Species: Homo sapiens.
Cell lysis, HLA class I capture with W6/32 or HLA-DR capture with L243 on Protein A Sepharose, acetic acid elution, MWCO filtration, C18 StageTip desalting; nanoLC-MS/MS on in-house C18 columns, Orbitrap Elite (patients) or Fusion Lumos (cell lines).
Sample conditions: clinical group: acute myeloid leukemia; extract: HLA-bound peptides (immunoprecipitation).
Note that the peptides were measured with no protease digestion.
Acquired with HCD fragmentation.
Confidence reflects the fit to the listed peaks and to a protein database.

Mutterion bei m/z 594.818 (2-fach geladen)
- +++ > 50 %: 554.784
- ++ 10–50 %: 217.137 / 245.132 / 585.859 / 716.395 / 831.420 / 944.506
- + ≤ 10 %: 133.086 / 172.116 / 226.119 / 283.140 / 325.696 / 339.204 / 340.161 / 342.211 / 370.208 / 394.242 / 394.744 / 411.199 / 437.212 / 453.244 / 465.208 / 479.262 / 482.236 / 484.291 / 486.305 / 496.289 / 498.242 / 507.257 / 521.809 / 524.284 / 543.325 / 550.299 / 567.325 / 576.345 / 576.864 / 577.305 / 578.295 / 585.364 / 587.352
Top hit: MIIDETPLTR
Assignment confidence: 0.99
Modified residues: none
Chemical formula: C51H89N13O17S
Share of listed intensity explained: 38%
Source protein: Transcription initiation factor TFIID subunit 2 (TAF2, Q6P1X5)
Species: Homo sapiens
Observed mass: 1187.621 Da
Assignments: 486.305 -> y4, 587.352 -> y5 +T, 716.395 -> y6 +E, 831.420 -> y7 +D, 944.506 -> y8 +I, 245.132 -> b2 +MI, 217.137 -> a2